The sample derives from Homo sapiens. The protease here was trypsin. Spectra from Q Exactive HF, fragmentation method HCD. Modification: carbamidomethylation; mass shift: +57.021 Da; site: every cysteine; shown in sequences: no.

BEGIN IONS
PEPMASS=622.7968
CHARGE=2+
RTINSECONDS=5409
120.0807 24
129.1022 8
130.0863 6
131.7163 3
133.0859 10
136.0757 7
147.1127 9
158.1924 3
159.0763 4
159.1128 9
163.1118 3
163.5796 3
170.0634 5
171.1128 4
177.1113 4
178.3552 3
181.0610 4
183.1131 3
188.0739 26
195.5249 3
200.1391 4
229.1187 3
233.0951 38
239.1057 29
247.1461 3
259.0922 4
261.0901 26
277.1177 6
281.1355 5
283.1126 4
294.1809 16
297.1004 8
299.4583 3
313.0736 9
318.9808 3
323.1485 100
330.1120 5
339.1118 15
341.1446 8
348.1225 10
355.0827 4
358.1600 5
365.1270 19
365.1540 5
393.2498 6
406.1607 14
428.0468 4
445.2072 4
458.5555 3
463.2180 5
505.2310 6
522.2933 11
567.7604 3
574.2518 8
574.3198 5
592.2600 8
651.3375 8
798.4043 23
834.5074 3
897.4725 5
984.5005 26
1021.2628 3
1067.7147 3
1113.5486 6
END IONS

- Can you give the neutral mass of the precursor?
  First m/z − 1.00728, then × 2: 1243.579 Da.

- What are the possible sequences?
  #1 MESVFEEVFK [0.99]

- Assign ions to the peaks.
  y1 147.1127
y2 294.1809
y3 393.2498
y4 522.2933
y5 651.3375
y6 798.4043
y7 897.4725
y8 984.5005
y9 1113.5486
b2 261.0901
b3 348.1225
y1-H2O 129.1022
y1-NH3 130.0863
b3-H2O 330.1120
a2 233.0951
int EEV 358.1600
int FEE 406.1607
int ESVF 463.2180
int VFEE 505.2310
F immonium 120.0807

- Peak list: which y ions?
  y1, y2, y3, y4, y5, y6, y7, y8 and y9.

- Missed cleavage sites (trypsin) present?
  It has none.